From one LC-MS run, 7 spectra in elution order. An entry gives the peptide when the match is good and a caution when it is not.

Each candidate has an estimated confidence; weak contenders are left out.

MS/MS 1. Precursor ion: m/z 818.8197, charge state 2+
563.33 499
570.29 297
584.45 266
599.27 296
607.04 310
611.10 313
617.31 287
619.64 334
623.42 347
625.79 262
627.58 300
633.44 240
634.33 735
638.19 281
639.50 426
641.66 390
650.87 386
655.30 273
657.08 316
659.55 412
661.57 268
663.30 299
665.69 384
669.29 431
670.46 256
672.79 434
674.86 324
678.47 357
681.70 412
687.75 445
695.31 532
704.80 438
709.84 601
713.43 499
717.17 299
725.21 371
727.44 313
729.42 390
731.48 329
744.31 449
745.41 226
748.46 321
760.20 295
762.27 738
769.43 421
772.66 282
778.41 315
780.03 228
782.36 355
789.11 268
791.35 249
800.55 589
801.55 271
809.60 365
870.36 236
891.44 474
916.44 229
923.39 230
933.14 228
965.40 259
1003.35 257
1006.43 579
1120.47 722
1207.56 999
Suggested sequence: unidentified
Observed mass: 1635.625 Da

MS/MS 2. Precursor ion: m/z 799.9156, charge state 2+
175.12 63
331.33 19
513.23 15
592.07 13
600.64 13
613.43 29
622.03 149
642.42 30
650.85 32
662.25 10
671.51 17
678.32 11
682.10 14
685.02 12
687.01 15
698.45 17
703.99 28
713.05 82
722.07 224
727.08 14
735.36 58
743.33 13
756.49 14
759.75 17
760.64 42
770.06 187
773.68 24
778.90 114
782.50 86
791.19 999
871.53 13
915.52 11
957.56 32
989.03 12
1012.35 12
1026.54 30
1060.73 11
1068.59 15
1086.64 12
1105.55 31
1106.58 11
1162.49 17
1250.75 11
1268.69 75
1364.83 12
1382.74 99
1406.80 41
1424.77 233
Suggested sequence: AVADREPTGELERR 85% or something else 15%
Molecular formula: C65H111N23O24
Precursor mass error: -0.4 ppm
Observed mass: 1597.817 Da
Peaks accounted for:
* 175.12 = y1+ +R
* 331.33 = y2+ +R
* 957.56 = y8+
* 622.03 = y10++ +RE
* 642.42 = b6+
* 1026.54 = b10+
* 1268.69 = b12+ +LE
* 1424.77 = b13+ +R
* 713.05 = b13++
* 1406.80 = b13-H2O+
* 703.99 = b13-H2O++
* 791.19 = prec-H2O++

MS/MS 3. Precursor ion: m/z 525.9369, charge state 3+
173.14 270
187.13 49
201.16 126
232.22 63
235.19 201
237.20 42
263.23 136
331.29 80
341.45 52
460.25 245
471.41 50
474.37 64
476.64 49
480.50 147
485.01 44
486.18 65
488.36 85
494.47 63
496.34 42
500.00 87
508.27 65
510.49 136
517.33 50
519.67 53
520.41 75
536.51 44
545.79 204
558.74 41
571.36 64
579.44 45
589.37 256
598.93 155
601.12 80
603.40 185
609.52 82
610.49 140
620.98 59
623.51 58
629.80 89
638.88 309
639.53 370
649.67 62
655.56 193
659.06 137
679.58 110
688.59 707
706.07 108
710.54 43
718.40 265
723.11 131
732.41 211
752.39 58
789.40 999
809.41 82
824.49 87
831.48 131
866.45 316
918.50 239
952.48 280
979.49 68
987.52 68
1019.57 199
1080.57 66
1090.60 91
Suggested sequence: SIVGEATSVEDGKQR 99%
Molecular formula: C64H110N20O26
Precursor mass error: -0.7 ppm
Observed mass: 1574.789 Da
Peaks accounted for:
* 488.36 = y4+
* 603.40 = y5+ +D
* 732.41 = y6+ +E
* 831.48 = y7+ +V
* 918.50 = y8+ +S
* 1019.57 = y9+ +T
* 510.49 = y9++
* 1090.60 = y10+ +A
* 545.79 = y10++
* 610.49 = y11++ +E
* 638.88 = y12++ +G
* 688.59 = y13++ +V
* 201.16 = b2+ +SI
* 486.18 = b5+ +VGE
* 471.41 = y4-NH3+
* 629.80 = y12-H2O++
* 679.58 = y13-H2O++
* 173.14 = a2+

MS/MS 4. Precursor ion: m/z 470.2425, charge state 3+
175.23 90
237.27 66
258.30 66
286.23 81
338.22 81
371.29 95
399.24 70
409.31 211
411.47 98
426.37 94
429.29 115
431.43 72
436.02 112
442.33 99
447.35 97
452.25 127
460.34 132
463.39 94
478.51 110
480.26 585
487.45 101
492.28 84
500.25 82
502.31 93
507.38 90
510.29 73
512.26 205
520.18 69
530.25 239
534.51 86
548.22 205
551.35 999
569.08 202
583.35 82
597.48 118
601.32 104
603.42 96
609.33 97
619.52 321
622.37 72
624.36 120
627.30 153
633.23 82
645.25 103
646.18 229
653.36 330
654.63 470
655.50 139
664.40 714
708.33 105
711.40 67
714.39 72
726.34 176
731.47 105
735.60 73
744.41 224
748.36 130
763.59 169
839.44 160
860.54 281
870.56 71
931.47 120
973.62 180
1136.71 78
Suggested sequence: none found
Observed mass: 1407.706 Da

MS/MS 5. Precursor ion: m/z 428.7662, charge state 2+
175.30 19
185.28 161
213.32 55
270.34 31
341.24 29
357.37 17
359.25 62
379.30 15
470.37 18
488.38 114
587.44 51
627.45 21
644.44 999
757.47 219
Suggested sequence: VLGVEALR 98%
Molecular formula: C38H69N11O11
Precursor mass error: +0.1 ppm
Observed mass: 855.518 Da
Peaks accounted for:
* 175.30 = y1+ +R
* 359.25 = y3+ +AL
* 488.38 = y4+ +E
* 587.44 = y5+ +V
* 644.44 = y6+ +G
* 757.47 = y7+ +L
* 213.32 = b2+ +VL
* 627.45 = y6-NH3+
* 185.28 = a2+

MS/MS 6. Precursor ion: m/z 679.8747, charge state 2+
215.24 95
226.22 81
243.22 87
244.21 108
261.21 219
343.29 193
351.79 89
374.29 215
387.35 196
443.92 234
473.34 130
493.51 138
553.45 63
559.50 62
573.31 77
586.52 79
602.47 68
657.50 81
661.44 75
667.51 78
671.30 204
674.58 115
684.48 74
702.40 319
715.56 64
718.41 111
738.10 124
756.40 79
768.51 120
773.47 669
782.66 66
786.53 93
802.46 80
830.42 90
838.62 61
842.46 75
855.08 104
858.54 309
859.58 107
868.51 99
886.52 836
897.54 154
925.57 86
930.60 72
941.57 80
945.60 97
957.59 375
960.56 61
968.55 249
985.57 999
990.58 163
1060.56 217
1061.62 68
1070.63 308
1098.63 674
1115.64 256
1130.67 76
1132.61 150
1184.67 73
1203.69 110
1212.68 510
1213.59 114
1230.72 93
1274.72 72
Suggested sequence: no reliable match
Observed mass: 1357.735 Da

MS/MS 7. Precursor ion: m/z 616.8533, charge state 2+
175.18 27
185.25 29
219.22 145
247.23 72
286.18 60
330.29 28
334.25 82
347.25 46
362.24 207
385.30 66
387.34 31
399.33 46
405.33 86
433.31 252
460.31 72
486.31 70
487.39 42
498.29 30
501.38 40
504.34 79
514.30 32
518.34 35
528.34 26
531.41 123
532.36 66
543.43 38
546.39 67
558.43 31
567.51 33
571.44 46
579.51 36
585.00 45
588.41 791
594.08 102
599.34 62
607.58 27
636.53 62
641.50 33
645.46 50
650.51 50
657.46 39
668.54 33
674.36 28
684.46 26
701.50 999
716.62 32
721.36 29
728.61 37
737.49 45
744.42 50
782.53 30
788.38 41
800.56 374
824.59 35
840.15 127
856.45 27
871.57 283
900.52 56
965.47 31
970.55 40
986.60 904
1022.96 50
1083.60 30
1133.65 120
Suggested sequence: YVIIVGAGEVGR 35% or something else 65%
Observed mass: 1231.692 Da
Peaks accounted for:
* 175.18 = y1+ +R
* 460.31 = y4+ +EVG
* 744.42 = y8+
* 970.55 = y10+ +II
* 716.62 = b7+
* 588.41 = y6+ or b5+

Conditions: Cell pellet bead-beaten in RIPA buffer; proteins separated on 3-8% Tris-acetate gel, silver-stained, sliced by size range, reduced, alkylated, trypsin-digested in gel; nanoLC-MS/MS on Orbitrap Fusion Lumos. The sample: run type: fraction series; organism: Candidatus Nanohaloarchaeum antarcticus with Halorubrum lacusprofundi (enrichment co-culture); material: cells (whole cell protein extract); extract: SDS-PAGE gel slice, in-gel trypsin digest; fraction: gel slice below 52 kDa. The proteins underwent trypsin digestion. MS/MS acquired on Orbitrap Fusion Lumos. The fragment scans are low resolution (about ±0.5 m/z).